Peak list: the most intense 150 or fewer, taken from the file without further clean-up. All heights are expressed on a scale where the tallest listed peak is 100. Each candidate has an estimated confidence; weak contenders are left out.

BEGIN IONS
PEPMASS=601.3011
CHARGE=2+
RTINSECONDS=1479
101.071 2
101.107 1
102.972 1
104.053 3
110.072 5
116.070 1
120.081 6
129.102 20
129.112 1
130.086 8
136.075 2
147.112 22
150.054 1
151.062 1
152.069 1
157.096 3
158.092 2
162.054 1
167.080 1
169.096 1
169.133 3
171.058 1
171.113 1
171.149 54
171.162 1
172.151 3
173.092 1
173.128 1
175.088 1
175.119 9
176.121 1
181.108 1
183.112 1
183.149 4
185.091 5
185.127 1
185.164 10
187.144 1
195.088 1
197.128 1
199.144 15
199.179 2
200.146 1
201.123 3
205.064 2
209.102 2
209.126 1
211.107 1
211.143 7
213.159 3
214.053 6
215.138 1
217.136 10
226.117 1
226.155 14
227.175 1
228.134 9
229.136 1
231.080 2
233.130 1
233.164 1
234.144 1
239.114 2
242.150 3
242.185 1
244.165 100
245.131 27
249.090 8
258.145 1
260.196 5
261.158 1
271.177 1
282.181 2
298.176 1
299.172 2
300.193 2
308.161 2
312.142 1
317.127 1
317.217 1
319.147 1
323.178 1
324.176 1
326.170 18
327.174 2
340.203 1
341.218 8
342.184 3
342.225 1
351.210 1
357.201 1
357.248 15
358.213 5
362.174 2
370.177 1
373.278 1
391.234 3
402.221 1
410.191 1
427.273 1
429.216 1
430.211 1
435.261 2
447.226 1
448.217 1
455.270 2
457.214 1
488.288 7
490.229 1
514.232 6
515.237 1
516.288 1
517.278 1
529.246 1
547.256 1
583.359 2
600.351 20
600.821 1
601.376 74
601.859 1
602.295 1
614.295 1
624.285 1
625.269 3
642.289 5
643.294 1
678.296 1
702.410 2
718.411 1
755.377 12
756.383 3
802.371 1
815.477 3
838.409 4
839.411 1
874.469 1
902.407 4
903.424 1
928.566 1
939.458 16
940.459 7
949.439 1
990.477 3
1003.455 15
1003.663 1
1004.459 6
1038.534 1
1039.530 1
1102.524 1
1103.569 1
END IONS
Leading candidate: no confident match
Precursor neutral mass: 1200.588 Da

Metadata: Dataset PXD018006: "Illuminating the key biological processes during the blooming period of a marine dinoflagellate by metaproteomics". Sample from Prorocentrum donghaiense. Experimental condition: material: cells (field phytoplankton); setting: coastal sea, dinoflagellate bloom area; extract: tryptic peptides, high-pH reversed-phase fraction. Digestion of the proteins employed trypsin. The peptide ions were fragmented by HCD; the mass spectrometer was Q Exactive HF.